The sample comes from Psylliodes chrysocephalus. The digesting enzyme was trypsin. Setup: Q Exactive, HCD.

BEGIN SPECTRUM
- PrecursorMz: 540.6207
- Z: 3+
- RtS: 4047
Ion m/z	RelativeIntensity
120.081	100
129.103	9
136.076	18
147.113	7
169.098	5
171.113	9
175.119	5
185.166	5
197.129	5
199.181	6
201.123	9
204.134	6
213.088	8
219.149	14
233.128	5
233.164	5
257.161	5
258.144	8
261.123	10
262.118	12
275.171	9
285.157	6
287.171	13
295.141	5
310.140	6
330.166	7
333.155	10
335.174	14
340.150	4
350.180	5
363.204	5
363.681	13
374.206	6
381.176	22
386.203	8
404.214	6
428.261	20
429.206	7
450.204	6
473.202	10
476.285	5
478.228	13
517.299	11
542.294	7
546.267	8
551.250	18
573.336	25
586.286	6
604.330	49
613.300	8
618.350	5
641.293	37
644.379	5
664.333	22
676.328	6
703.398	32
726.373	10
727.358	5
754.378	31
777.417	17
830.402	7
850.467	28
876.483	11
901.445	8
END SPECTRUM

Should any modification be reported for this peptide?
No, there is none to report.

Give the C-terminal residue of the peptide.
Lysine, symbol K.

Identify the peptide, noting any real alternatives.
FNAVNPTVILTDMGK [near certain, 99%]

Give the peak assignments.
147.11 -> y1 | 204.13 -> y2 | 335.17 -> y3 | 450.20 -> y4 | 551.25 -> y5 | 664.33 -> y6 | 777.42 -> y7 | 876.48 -> y8 | 262.12 -> b2 | 333.16 -> b3 | 546.27 -> b5 | 129.10 -> y1-H2O | 285.16 -> internal NAV | 330.17 -> internal LTD | 120.08 -> immonium F

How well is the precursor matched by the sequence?
The m/z calculates to 540.6202, so the error is +0.9 ppm.

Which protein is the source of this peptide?
Ketoreductase domain-containing protein (PSYICH_LOCUS8297, A0A9P0CQE6), residues 174 to 188.

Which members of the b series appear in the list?
b2, b3 and b5.